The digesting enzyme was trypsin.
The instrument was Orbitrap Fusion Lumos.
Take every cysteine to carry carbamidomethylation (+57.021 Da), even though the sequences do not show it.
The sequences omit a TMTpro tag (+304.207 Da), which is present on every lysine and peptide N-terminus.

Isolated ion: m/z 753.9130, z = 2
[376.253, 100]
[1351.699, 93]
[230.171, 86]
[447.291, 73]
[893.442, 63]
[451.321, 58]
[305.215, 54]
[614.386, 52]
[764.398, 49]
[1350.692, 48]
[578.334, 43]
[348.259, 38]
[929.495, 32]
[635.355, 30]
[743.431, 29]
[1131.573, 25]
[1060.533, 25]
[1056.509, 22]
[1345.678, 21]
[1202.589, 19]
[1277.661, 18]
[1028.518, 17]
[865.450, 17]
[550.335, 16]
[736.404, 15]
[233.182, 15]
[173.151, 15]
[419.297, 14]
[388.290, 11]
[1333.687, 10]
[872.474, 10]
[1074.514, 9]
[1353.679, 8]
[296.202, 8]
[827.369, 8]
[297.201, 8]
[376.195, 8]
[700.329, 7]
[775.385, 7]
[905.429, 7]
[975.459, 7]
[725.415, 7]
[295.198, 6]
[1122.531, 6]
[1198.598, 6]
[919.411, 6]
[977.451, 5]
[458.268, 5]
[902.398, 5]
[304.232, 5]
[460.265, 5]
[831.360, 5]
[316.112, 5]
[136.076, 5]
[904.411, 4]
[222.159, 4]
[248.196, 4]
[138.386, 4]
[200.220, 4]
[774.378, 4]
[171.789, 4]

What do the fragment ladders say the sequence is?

The neutral mass is 1505.811 Da for the 2+ precursor at m/z 753.9130.

y ladder (C-terminus first), start = water + proton (19.018):
y1 451.321: +432.303 = K(+304.21)
y2 614.386: +163.065 = Y
y3 743.431: +129.045 = E
y4 872.474: +129.043 = E
y5 929.495: +57.021 = G
y6 1060.533: +131.038 = M
y7 1131.573: +71.040 = A
How far from the last y ion to MH+? 375.25 = A with the terminal +304.21

b series from the N-terminal end, starting value H+ (1.007):
b1 376.253: +375.246 = A with the terminal +304.21
b2 447.291: +71.038 = A
b3 578.334: +131.043 = M
b4 635.355: +57.021 = G
b5 764.398: +129.043 = E
b6 893.442: +129.044 = E
b7 1056.509: +163.067 = Y
Step from the last b ion to MH+ less water: 432.30 = K(+304.21)

With a calculated mass of 1505.805 Da, AAMGEEYK is the matched peptide.

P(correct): 99%
Ion assignments: 451.321 y1; 614.386 y2; 743.431 y3; 872.474 y4; 929.495 y5; 1060.533 y6; 1131.573 y7; 376.253 b1; 447.291 b2; 578.334 b3; 635.355 b4; 764.398 b5; 893.442 b6; 1056.509 b7; 725.415 y3-H2O; 348.259 a1; 419.297 a2; 550.335 a3; 736.404 a5; 865.450 a6; 136.076 immonium Y; 305.215 cleaved tag